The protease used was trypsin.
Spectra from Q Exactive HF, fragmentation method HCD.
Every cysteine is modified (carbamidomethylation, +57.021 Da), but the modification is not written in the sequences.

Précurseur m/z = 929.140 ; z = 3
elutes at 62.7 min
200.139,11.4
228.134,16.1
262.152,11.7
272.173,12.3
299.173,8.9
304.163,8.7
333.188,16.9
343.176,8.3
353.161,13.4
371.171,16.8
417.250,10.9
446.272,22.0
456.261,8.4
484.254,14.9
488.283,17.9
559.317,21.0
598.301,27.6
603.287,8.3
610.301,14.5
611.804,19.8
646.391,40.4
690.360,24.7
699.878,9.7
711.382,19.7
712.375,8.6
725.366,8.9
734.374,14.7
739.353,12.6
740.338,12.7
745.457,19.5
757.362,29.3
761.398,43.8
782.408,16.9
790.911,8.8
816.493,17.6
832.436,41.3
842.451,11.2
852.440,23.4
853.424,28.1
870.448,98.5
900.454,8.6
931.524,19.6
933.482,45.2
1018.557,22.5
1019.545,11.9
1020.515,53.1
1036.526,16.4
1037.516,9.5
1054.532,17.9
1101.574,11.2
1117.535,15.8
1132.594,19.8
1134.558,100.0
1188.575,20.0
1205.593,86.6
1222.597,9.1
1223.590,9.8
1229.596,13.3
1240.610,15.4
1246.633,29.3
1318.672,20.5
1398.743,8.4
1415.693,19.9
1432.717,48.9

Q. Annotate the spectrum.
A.
m/z 304.163: y2 +ER
m/z 417.250: y3 +L
m/z 488.283: y4 +A
m/z 559.317: y5 +A
m/z 690.360: y6 +M
m/z 761.398: y7 +A
m/z 832.436: y8 +A
m/z 933.482: y9 +T
m/z 1020.515: y10 +S
m/z 1134.558: y11 +N
m/z 1205.593: y12 +A
m/z 1318.672: y13 +L
m/z 1432.717: y14 +N
m/z 610.301: b6
m/z 757.362: b7 +F
m/z 870.448: b8 +L
m/z 484.254: b9(2+) +P
m/z 1054.532: b10 +S
m/z 1240.610: b11 +W
m/z 734.374: b13(2+) +IN
m/z 790.911: b14(2+) +L
m/z 1117.535: y11-NH3
m/z 1188.575: y12-NH3
m/z 1415.693: y14-NH3
m/z 739.353: b7-H2O
m/z 740.338: b7-NH3
m/z 852.440: b8-H2O
m/z 853.424: b8-NH3
m/z 1036.526: b10-H2O
m/z 1037.516: b10-NH3
m/z 1222.597: b11-H2O
m/z 1223.590: b11-NH3
m/z 611.804: b11-H2O(2+)
m/z 725.366: b13-H2O(2+)
m/z 782.408: b14-NH3(2+)
m/z 842.451: a8
m/z 200.139: int. IN-CO
m/z 228.134: int. IN
m/z 299.173: int. NLA
m/z 353.161: int. PSW-H2O
m/z 371.171: int. PSW
m/z 598.301: int. PSWIN
m/z 711.382: int. PSWINL

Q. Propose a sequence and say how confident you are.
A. QGHSSIFLPSWINLANSTAAMAALER
Certainty: 0.99

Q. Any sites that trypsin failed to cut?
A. Count: 0.

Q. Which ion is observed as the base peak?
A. Peak m/z 1134.558 -> y11: the last 11 residues (NSTAAMAALER), charge 1+.

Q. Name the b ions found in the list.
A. b6, b7, b8, b9, b10, b11, b13 and b14.